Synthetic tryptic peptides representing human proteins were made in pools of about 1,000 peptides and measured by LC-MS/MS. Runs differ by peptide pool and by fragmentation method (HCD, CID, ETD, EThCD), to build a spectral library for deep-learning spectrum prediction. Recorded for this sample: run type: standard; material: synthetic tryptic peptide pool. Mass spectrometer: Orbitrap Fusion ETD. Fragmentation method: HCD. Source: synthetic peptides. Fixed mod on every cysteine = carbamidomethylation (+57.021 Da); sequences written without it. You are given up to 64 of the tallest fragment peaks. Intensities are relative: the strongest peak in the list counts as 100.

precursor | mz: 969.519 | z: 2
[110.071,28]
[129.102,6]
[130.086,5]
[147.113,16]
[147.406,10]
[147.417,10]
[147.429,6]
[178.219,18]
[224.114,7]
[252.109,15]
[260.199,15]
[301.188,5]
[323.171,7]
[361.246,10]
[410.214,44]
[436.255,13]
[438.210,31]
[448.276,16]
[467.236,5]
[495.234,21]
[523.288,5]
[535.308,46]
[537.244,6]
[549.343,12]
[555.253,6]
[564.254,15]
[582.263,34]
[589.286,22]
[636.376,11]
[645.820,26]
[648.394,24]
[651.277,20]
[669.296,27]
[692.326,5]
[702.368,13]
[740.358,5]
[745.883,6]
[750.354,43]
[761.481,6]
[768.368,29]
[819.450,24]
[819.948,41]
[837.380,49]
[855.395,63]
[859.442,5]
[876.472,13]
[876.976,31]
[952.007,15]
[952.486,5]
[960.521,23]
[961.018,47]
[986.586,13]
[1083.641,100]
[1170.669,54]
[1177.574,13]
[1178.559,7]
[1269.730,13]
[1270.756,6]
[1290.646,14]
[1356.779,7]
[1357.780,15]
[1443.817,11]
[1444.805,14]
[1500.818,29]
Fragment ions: 147.113 y1, 260.199 y2, 361.246 y3, 448.276 y4, 535.308 y5, 648.394 y6, 761.481 y7, 986.586 y9, 1083.641 y10, 1170.669 y11, 1269.730 y12, 1356.779 y13, 1443.817 y14, 1500.818 y15, 819.450 y16++, 876.472 y17++, 438.210 b4, 495.234 b5, 582.263 b6, 669.296 b7, 768.368 b8, 855.395 b9, 1177.574 b12, 589.286 b12++, 1290.646 b13, 645.820 b13++, 702.368 b14++, 745.883 b15++, 129.102 y1-H2O, 130.086 y1-NH3, 564.254 b6-H2O, 651.277 b7-H2O, 750.354 b8-H2O, 837.380 b9-H2O, 410.214 a4, 467.236 a5, 960.521 prec-H2O++, 961.018 prec-NH3++, 224.114 internal NH-CO, 252.109 internal NH, 323.171 internal PPQ, 436.255 internal PPQI, 549.343 internal PPQII, 636.376 internal PPQIIS, 110.071 immonium H, 819.948 y16++ 13C, 1178.559 b12 13C, 1444.805 y14 13C
Best match: SVNHGSSVSPPQIISSTIK
Estimated probability: 99%
Lower-ranked matches: -
PTMs: none
Calculated mass: 1937.0218 Da
Intensity explained: 88%
Precursor neutral mass: 1937.023 Da